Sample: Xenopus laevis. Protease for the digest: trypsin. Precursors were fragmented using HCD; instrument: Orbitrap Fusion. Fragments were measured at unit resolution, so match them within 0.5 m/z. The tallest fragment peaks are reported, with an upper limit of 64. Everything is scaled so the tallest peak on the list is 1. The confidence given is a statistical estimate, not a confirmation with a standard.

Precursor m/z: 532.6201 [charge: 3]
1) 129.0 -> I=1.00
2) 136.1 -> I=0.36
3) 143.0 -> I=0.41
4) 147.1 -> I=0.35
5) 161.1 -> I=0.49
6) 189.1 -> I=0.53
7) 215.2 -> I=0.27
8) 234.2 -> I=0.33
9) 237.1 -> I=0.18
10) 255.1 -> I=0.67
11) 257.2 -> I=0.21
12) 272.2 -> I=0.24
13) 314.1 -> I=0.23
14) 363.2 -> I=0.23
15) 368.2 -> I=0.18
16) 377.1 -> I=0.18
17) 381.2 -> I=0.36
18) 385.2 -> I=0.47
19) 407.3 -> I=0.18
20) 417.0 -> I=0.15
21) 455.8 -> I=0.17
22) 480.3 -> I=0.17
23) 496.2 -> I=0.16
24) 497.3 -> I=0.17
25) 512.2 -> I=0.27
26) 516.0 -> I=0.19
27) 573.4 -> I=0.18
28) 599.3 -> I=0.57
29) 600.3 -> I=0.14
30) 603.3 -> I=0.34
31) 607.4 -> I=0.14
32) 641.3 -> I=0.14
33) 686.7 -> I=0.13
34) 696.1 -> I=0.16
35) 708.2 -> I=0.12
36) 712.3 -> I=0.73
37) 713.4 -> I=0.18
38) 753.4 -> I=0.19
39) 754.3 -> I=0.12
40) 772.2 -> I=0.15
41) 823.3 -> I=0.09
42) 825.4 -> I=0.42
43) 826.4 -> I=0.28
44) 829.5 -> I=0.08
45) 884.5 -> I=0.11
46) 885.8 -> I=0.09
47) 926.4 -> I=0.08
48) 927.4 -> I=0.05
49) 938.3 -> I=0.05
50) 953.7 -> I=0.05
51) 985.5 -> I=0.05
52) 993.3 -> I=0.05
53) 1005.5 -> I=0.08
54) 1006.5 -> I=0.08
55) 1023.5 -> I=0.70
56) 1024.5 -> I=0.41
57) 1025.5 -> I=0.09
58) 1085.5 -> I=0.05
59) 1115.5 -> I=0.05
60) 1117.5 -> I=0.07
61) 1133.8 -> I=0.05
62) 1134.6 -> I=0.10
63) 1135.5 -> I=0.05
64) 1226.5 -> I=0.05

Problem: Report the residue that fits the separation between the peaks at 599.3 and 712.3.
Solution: The step is 113.0; leucine or isoleucine (L/I) has residue mass 113.1 and matches it.

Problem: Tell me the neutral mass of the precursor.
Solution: Multiplying (m/z − 1.00728) by 3 gives a neutral mass of 1594.838 Da.

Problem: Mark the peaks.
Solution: 129.0 [y1-H2O] | 147.1 [y1] | 161.1 [a2] | 189.1 [b2] | 234.2 [y2] | 363.2 [y3-H2O] | 381.2 [y3] | 512.2 [y4] | 573.4 [b6] | 599.3 [y5] | 600.3 [y5 iso1] | 712.3 [y6] | 713.4 [y6 iso1] | 825.4 [y7] | 826.4 [y7 iso1] | 884.5 [b9] | 926.4 [y8] | 927.4 [y8 iso1] | 1005.5 [y9-H2O] | 1023.5 [y9] | 1024.5 [y9 iso1] | 1134.6 [y10-NH3] | 1135.5 [y10-NH3 iso1]

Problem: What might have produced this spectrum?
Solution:
#1 STAGKQPTILSMFSK | high

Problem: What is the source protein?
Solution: DNA (cytosine-5)-methyltransferase (dnmt1, Q6GQH0), residues 147 to 161; it is shared, with other genes numbering 1.

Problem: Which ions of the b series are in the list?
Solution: b2, b6 and b9.